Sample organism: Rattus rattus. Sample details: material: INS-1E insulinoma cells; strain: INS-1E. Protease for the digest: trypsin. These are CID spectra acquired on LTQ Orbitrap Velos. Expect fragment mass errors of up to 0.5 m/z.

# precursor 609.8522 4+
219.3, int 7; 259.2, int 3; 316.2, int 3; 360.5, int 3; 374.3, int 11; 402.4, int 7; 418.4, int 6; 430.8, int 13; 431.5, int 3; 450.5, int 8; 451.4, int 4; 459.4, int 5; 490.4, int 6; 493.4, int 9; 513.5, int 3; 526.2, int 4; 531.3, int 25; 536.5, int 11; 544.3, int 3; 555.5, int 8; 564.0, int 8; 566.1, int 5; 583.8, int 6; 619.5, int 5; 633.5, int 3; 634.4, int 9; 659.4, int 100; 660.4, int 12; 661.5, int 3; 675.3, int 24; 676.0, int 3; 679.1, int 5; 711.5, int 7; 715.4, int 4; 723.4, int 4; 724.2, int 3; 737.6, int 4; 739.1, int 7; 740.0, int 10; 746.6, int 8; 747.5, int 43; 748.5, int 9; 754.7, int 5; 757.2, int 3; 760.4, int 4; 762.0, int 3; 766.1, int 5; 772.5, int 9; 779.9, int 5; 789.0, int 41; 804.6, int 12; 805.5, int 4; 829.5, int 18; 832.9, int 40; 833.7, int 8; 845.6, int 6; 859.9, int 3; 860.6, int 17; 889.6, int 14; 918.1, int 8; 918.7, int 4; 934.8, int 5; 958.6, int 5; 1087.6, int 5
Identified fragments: 374.3 (b4^2+); 402.4 (y3); 418.4 (b1); 531.3 (y4); 544.3 (y10^2+); 564.0 (y13^3+); 634.4 (b3); 659.4 (y6); 660.4 (y6 M+1); 740.0 (b8^2+); 747.5 (b4); 748.5 (b4 M+1); 760.4 (y11^2+); 772.5 (y7); 789.0 (y12^2+); 804.6 (b9^2+); 829.5 (y8); 832.9 (b10^2+); 845.6 (y13^2+); 860.6 (b5); 889.6 (b11^2+ or a6); 918.1 (b12^2+); 958.6 (y9); 1087.6 (y10)
Possible sequences:
  [iTRAQ8plex]-ITDIIGK[iTRAQ8plex]EEGLGAENLR (confident)
Elemental formula: C92[13C]14H182N28[15N]2O34
Theoretical neutral mass: 2435.3845 Da
Precursor error: -2.0 ppm
Matched intensity: 65%
Backbone bonds with an ion: 13 of 16
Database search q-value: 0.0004
From protein: Acetyl-CoA carboxylase 1 (Acaca, P11497)
Position in protein: 1781-1797
Observed mass: 2435.380 Da